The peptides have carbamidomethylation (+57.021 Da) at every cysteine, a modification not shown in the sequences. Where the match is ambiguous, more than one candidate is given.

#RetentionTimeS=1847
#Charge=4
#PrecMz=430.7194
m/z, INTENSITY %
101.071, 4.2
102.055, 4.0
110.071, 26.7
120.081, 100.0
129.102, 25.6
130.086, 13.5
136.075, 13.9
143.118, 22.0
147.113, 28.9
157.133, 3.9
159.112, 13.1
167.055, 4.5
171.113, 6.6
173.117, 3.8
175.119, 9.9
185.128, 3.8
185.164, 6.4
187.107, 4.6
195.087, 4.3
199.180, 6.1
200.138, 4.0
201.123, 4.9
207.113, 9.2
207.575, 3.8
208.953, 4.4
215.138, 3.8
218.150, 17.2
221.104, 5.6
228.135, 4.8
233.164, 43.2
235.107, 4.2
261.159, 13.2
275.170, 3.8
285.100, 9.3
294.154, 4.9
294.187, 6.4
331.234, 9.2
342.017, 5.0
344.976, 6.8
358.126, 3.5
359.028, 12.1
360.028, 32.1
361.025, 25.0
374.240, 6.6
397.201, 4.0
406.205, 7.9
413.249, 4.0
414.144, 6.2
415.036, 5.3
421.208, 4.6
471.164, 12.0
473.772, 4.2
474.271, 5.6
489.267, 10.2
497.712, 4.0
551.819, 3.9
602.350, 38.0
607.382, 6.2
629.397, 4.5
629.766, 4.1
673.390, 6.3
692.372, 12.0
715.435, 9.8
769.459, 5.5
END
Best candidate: HM(ox)EGFGVHTYTLIAK 0.98
Mods: oxidation on M2 | Intensity explained: 43% | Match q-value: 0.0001 | Measured neutral mass: 1718.848 Da | Order taken from the database: H1-M2, G6-V7, H8-L12
Matched peaks:
- 120.081: immonium F
- 147.113: y1
- 110.071: immonium H
- 129.102: y1-H2O
- 218.150: y2
- 136.075: immonium Y
- 130.086: y1-NH3
- 471.164: b4
- 285.100: b2
- 331.234: y3
- 414.144: b3
- 221.104: b2-CH4SO
- 201.123: y2-NH3
- 294.154: int(GVH)
- 473.772: y8 2+
- 629.766: b11-H2O 2+
- 102.055: immonium E
- 200.138: y2-H2O
- 497.712: b9-H2O 2+
- 551.819: y10 2+
- 207.575: b3 2+

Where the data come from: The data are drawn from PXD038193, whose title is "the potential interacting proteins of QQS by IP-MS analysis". Sampled organism(s): Arabidopsis thaliana. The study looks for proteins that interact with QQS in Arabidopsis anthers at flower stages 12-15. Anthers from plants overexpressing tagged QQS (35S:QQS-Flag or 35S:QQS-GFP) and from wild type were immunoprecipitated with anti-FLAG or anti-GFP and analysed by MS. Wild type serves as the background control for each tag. The protease used was trypsin. Acquisition details: instrument LTQ, fragmentation HCD.